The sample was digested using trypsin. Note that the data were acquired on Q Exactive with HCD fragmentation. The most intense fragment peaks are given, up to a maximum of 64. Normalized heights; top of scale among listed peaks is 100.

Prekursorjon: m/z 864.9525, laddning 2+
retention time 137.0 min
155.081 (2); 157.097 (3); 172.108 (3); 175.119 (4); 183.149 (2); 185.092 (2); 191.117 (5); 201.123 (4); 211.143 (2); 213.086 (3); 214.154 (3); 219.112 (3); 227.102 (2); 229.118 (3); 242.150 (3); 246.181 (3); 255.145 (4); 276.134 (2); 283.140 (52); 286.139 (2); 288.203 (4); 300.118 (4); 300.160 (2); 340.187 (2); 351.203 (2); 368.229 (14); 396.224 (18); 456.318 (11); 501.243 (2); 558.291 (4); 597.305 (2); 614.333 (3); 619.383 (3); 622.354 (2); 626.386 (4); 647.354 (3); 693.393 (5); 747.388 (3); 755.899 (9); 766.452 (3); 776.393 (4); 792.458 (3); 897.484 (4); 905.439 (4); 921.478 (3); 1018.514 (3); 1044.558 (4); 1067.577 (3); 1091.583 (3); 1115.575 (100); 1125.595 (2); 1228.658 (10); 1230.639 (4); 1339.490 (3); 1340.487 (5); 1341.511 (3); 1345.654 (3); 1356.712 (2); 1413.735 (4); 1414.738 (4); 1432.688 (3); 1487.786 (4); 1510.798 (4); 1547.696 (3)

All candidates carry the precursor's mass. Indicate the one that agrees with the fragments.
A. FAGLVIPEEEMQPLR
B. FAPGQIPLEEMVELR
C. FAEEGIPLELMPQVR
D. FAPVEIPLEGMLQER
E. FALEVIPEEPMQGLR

Chosen: B (FAPGQIPLEEMVELR). Matched ions (b and y): 6 for A, 16 for B, 4 for C, 5 for D and 6 for E.

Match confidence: 0.99
Peak labels: y1 (175.12); y2 (288.20); y5 (647.35); y6 (776.39); y7 (905.44); y8 (1018.51); y9 (1115.58); y9^2 (558.29); y10 (1228.66); y11 (1356.71); y12 (1413.74); y13 (1510.80); y13^2 (755.90); b2 (219.11); b5 (501.24); b6 (614.33); y13-NH3^2 (747.39); b6-NH3 (597.31); a2 (191.12); internal PG (155.08); internal IP-CO (183.15); internal VE-CO (201.12); internal IP (211.14); internal QI-CO (214.15); internal VE (229.12); internal QI (242.15); internal PGQ (283.14); internal PLE (340.19); internal PGQI (396.22); y12 M+1 (1414.74)